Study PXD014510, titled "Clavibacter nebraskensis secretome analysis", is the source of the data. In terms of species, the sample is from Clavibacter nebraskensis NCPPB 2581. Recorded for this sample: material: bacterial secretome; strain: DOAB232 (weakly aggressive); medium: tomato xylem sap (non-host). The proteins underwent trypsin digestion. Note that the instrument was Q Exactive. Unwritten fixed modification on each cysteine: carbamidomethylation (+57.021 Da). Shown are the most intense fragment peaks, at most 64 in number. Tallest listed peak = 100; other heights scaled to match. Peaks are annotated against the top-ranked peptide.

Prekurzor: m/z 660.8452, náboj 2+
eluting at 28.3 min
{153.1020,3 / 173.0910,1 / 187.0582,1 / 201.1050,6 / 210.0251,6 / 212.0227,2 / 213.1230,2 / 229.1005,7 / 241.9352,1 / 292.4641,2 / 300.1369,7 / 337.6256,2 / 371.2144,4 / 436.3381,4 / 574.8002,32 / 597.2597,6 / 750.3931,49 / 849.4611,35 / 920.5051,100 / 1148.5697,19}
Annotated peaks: 750.3931 -> y_7, 849.4611 -> y_8 +V, 920.5051 -> y_9 +A, 574.8002 -> y_11 2+ +PM, 173.0910 -> b_2 +TA, 201.1050 -> internal PM-CO, 229.1005 -> internal PM, 300.1369 -> internal APM
Peptide call: TAPMAVTSNSITK (highly likely, 90%)
Modified residues: none; Calculated mass: 1319.6755 Da; Precursor mass error: +0.3 ppm; Share of listed intensity explained: 82%; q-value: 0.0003; Protein's organism: Clavibacter nebraskensis; Observed mass: 1319.676 Da; Order not shown by the fragments: T1-A2, P3-M4, T7-K13